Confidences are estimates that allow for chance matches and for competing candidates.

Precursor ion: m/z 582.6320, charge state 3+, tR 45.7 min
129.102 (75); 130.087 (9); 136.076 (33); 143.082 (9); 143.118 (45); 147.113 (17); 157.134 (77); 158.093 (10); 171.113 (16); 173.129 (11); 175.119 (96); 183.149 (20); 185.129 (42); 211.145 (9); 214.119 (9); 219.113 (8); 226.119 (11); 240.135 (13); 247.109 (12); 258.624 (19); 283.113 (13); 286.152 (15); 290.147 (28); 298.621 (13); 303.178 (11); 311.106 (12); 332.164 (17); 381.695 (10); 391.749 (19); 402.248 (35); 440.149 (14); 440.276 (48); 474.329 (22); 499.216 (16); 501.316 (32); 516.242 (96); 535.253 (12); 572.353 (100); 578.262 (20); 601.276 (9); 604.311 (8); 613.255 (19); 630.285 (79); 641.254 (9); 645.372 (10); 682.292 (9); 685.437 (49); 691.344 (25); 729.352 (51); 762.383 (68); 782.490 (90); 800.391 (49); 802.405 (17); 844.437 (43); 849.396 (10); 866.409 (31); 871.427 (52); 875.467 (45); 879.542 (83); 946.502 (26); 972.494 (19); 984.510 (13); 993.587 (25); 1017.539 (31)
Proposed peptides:
1. KTTSC[Carbamidomethyl]LALAAVNPEDR | 99%
PTMs: carbamidomethylation on C5
Error: -2.1 ppm
Cleavages seen: 10 of 15
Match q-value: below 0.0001
Taxon: Dreissena polymorpha
Residues whose order the peaks leave open: K1-C5, P13-E14
Marked peaks:
y4: 516.242
y1: 175.119
y5: 630.285
b7: 762.383
y8: 871.427
y6: 729.352
y7: 800.391
b8: 875.467
b10: 1017.539
y2: 290.147
b9: 946.502
b6: 691.344
b5: 578.262
y5-17: 613.255
y4^2: 258.624
y4-17: 499.216
y9: 984.510
b7^2: 381.695
y1-17: 158.093
Probable co-eluting peptide: ALM[Oxidation]YEKNPPLAVVQR (3+), giving b2 185.129, y2 303.178, b3 332.164, y3 402.248, y4 501.316, y5 572.353, y6 685.437, y7 782.490, b7 866.409, y8 879.542, y9 993.587

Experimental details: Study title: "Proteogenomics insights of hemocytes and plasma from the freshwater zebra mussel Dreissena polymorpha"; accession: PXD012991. The sample comes from Dreissena polymorpha. Digestion: trypsin. Recorded on Q Exactive.